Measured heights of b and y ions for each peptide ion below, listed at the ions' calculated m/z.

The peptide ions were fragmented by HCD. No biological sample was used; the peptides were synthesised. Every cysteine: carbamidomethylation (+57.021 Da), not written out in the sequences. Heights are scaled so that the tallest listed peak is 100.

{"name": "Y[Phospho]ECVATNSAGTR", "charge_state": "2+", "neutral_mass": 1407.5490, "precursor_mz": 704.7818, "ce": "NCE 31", "data": [[175.119,4,"y1"],[276.167,1,"y2"],[333.188,8,"y3"],[373.080,28,"b2"],[404.225,5,"y4"],[491.257,9,"y5"],[518.746,4,"y10^2"],[533.110,38,"b3"],[605.300,18,"y6"],[632.179,3,"b4"],[703.216,3,"b5"],[706.348,41,"y7"],[777.385,100,"y8"],[876.453,30,"y9"],[1036.484,21,"y10"]]}

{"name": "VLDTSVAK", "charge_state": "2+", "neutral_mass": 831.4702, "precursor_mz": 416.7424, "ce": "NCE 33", "data": [[147.113,19,"y1"],[213.160,16,"b2"],[218.150,47,"y2"],[317.218,15,"y3"],[328.187,2,"b3"],[404.250,18,"y4"],[505.298,36,"y5"],[516.266,2,"b5"],[620.325,100,"y6"],[733.409,49,"y7"]]}

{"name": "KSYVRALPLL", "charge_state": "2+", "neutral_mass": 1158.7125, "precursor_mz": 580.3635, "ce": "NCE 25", "data": [[132.102,21,"y1"],[216.134,6,"b2"],[245.186,7,"y2"],[342.239,55,"y3"],[409.748,6,"b7^2"],[455.323,2,"y4"],[458.274,26,"b8^2"],[478.266,2,"b4"],[514.816,100,"b9^2"],[516.316,2,"y9^2"],[634.367,2,"b5"],[682.461,5,"y6"],[705.404,2,"b6"],[781.529,7,"y7"],[818.488,60,"b7"],[944.593,19,"y8"],[1028.625,13,"b9"],[1031.625,48,"y9"]]}